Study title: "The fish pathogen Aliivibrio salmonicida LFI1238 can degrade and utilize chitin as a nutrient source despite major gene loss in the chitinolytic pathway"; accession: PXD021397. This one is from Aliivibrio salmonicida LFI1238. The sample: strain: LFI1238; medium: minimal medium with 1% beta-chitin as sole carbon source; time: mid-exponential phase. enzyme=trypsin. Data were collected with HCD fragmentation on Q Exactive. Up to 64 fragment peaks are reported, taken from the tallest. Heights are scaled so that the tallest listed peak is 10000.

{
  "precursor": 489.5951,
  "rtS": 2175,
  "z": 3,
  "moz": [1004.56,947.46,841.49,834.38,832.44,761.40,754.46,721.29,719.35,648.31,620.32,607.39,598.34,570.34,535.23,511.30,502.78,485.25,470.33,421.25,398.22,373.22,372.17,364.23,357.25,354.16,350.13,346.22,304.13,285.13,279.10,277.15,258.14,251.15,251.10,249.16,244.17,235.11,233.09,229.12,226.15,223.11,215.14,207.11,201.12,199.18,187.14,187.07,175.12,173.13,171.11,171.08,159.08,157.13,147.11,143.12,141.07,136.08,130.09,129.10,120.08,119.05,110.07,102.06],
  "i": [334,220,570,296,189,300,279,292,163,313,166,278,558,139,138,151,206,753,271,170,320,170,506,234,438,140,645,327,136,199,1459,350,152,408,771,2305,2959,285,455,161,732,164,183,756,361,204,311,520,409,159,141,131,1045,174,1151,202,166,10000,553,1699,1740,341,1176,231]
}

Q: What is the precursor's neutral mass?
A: 1465.763 Da, from (m/z − 1.00728) × 3.

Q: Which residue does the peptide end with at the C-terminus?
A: Lysine (K)

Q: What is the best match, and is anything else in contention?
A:
* IYDAYSFHLLPK: 0.99

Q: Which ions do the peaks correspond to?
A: 136.08: imm Y, 244.17: y2, 249.16: a2, 120.08: imm F, 129.10: y1-H2O, 279.10: int(YD), 110.07: imm H, 147.11: y1, 159.08: int(DA-CO), 251.10: int(YS), 207.11: int(AY-CO), 485.25: int(SFHL), 226.15: y2-H2O, 350.13: int(YDA), 841.49: y7, 130.09: y1-NH3, 187.07: int(DA), 372.17: int(SFH), 233.09: int(YS-H2O), 357.25: y3, 251.15: int(HL), 277.15: b2, 1004.56: y8, 398.22: int(FHL), 235.11: int(AY), 754.46: y6, 607.39: y5, 470.33: y4, 364.23: int(HLL), 502.78: y8++, 285.13: int(FH), 421.25: y7++, 223.11: int(YS-CO), 511.30: int(FHLL), 354.16: int(SFH-H2O), 535.23: int(YSFH)

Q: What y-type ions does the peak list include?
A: y1, y2, y3, y4, y5, y6, y7 and y8.

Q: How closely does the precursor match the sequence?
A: The calculated m/z equals 489.5941; accordingly, the error equals +2.0 ppm.